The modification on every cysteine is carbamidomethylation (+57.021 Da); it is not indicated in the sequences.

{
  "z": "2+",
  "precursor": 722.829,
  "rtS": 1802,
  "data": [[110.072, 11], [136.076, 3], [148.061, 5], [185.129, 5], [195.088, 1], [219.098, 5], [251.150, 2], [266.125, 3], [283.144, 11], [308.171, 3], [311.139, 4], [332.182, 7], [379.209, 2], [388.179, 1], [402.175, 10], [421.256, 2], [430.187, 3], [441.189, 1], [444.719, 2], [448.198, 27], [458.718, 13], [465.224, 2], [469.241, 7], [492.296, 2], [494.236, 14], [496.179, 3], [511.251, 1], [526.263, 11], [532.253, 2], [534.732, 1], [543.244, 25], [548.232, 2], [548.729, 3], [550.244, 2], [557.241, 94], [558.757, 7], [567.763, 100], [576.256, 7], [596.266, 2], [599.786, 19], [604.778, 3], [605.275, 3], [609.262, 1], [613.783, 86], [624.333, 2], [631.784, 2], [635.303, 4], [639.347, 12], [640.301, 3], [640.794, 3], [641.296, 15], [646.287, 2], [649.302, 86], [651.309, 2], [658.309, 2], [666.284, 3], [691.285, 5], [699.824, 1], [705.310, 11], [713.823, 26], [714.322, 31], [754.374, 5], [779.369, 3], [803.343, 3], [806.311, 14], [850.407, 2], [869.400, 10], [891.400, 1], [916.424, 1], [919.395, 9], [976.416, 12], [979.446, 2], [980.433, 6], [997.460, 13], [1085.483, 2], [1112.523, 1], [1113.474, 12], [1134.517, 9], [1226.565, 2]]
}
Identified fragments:
148.061 y1
219.098 y2
332.182 y3
469.241 y4
526.263 y5
639.347 y6
754.374 y7
869.400 y8
997.460 y9
1134.517 y10
567.763 y10++
641.296 y11++
311.139 b2
448.198 b3
576.256 b4
691.285 b5
806.311 b6
919.395 b7
976.416 b8
1113.474 b9
557.241 b9++
1226.565 b10
613.783 b10++
649.302 b11++
979.446 y9-H2O
980.433 y9-NH3
558.757 y10-H2O++
430.187 b3-H2O
548.232 b9-H2O++
548.729 b9-NH3++
604.778 b10-H2O++
605.275 b10-NH3++
640.301 b11-H2O++
640.794 b11-NH3++
283.144 a2
891.400 a7
1085.483 a9
713.823 precursor-H2O++
714.322 precursor-NH3++
185.129 internal-LA
195.088 internal-GH
251.150 internal-HL
266.125 internal-HQ
308.171 internal-IGH
379.209 internal-GHLA
421.256 internal-IGHL
496.179 internal-HQDD
110.072 imm(H)
136.076 imm(Y)
Sequence: YFHQDDIGHLAE
Reliability: 0.99
Modified residues: none
Formula: C65H89N17O21
Matched intensity: 84%
Order taken from the database: none

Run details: Conditions of this sample: run type: standard. Frag. method: HCD. Material: synthetic peptides.